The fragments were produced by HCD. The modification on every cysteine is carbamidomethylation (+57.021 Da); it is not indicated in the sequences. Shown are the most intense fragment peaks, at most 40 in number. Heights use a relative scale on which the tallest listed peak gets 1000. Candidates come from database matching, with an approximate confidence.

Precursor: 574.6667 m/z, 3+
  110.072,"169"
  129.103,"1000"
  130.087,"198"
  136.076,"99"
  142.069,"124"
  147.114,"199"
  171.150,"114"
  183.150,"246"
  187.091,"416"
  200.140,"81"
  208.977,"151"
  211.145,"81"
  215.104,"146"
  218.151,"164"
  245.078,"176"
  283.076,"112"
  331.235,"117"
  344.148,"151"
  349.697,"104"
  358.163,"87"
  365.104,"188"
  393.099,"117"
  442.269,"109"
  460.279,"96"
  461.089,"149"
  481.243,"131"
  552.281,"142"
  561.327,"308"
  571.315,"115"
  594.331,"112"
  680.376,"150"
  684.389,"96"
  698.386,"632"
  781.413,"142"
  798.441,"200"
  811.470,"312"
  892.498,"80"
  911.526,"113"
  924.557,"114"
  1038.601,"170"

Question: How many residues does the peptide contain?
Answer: Residues: 15.

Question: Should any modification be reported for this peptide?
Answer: No, there is none to report.

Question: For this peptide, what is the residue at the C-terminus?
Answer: Lysine, symbol K.

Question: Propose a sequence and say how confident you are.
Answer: KVVDELNLLHTELAK (very strong, 99%)

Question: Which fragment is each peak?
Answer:
mz,ion
129.103,y1-H2O
698.386,y6
811.470,y7
561.327,y5
798.441,b7
147.114,y1
130.087,y1-NH3
245.078,int DE
1038.601,y9
110.072,imm. H
218.151,y2
344.148,int VDE
680.376,y6-H2O
215.104,int VD
781.413,b7-NH3
481.243,int LHTE
331.235,y3
571.315,b5
924.557,y8
911.526,b8
442.269,b4
349.697,y6²⁺
460.279,y4
358.163,int DEL
211.145,b2-NH3
200.140,y2-H2O

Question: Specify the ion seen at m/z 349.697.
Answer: m/z 349.697 is assigned as y6²⁺, that is, the last 6 residues (HTELAK), charge 2+.

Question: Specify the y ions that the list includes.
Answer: y1, y2, y3, y4, y5, y6, y7, y8 and y9.

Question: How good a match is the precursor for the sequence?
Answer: +3.4 ppm, based on a calculated m/z of 574.6647.